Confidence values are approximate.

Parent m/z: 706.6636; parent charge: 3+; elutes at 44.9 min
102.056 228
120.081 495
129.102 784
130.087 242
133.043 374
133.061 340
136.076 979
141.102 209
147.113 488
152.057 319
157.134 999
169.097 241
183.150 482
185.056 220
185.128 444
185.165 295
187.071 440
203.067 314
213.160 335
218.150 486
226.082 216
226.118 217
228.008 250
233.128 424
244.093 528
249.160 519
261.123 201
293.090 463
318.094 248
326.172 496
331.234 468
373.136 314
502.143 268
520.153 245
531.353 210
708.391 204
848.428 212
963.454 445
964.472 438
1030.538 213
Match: AINEEGESDPLDSDDSIIAK (strong)
PTMs: none
Formula: C87H140N22O39
Intensity explained: 37%
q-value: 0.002
Source protein: Bent, isoform F (bt, D1YSG0)
Peak identities: 102.056 [immonium E], 129.102 [y1-H2O], 130.087 [y1-NH3], 147.113 [y1], 157.134 [a2], 185.128 [b2], 218.150 [y2], 318.094 [int(DSD)], 326.172 [int(DPL)], 331.234 [y3], 373.136 [int(NEE)], 531.353 [y5], 848.428 [y8]

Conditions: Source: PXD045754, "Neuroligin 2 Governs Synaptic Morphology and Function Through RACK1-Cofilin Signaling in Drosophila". Derived from Drosophila melanogaster. The protease used was trypsin. The instrument was Q Exactive, and the fragmentation method was HCD.